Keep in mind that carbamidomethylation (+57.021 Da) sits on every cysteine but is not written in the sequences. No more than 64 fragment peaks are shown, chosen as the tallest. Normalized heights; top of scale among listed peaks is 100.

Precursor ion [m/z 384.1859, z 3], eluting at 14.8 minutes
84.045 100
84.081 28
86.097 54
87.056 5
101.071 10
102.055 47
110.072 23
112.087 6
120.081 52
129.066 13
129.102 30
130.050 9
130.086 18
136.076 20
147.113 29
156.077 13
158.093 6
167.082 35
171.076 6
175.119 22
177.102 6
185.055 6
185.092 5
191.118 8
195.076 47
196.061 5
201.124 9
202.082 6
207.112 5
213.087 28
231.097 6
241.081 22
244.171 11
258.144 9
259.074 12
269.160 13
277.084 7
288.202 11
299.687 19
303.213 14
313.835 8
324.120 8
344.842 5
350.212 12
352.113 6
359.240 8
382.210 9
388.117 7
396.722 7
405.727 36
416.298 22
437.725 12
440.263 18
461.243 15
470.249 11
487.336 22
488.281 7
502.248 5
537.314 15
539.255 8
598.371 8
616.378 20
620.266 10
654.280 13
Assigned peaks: 84.05 -> imm. E-H2O; 86.10 -> imm. L/I; 102.06 -> a1; 129.10 -> y1-H2O; 147.11 -> y1; 84.08 -> imm. K-NH3; 416.30 -> y3; 241.08 -> b2-H2O; 487.34 -> y4; 616.38 -> y5; 299.69 -> y5-H2O++; 130.09 -> y1-NH3; 303.21 -> y2; 437.73 -> y7-H2O++; 350.21 -> y6-CH4SO++; 244.17 -> y4++; 382.21 -> y6++; 598.37 -> y5-H2O; 231.10 -> a2; 112.09 -> imm. R-NH3; 502.25 -> y8-H2O++
Candidate sequences:
1. EEEM[Oxidation]EALRK | 99%
Chemical formula: C46H79N13O19S; Error: +2.0 ppm; Explained intensity: 46%; Cleavages seen: 6 of 8; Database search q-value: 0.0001; Protein: Paramyosin (unc-15, P10567); Neutral mass: 1149.536 Da; Stretches of unproven order: none

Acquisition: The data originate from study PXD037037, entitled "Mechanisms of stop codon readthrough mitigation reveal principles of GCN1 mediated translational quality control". Organisms in this study: Caenorhabditis elegans and Homo sapiens. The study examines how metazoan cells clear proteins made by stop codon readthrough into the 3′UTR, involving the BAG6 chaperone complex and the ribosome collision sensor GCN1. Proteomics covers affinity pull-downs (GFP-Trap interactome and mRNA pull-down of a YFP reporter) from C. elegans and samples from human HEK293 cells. The digesting enzyme was trypsin. The peptide ions were fragmented by HCD; the mass spectrometer was Q Exactive HF.